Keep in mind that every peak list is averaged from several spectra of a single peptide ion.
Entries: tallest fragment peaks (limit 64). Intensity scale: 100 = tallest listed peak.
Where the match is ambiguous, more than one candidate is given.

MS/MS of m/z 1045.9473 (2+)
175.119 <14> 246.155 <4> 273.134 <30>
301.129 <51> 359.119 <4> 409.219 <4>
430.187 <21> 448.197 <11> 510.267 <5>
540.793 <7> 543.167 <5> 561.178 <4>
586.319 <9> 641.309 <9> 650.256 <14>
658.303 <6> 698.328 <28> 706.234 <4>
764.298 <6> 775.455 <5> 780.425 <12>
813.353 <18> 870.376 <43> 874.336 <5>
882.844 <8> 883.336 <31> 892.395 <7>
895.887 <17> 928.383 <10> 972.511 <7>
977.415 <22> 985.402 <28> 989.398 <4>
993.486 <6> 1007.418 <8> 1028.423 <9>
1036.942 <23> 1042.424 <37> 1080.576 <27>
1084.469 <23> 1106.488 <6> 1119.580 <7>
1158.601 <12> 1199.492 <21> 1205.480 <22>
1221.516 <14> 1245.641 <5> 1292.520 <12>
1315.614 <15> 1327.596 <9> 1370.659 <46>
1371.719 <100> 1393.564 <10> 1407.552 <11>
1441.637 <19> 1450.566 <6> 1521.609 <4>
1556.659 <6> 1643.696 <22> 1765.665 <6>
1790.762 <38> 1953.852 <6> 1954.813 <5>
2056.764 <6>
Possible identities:
  HYFSDNKDVDGDQTYMR | very strong
Chemical formula: C89H127N25O32S | Calculated monoisotopic mass: 2089.8800 Da | Share of listed intensity explained: 52% | From protein: Outer membrane porin C (ompC, P06996) | Protein's organism: Escherichia coli
Assignments: 175.12 -> y1+ | 273.13 -> a2+ | 301.13 -> b2+ | 430.19 -> b3-H2O+ | 448.20 -> b3+ | 650.26 -> b5+ | 698.33 -> y5+ | 764.30 -> b6+ | 813.35 -> y6+ | 870.38 -> y7+ | 892.40 -> b7+ | 895.89 -> y15++ | 977.42 -> y16++ | 985.40 -> y8+ | 1007.42 -> b8+ | 1036.94 -> p-H2O++ | 1084.47 -> y9+ | 1106.49 -> b9+ | 1199.49 -> y10+ | 1221.52 -> b10+ | 1327.60 -> y11+ | 1393.56 -> b12+ | 1441.64 -> y12+ | 1521.61 -> b13+ | 1556.66 -> y13+ | 1643.70 -> y14+ | 1790.76 -> y15+

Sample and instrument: Sample: Escherichia coli. Fragmentation = HCD.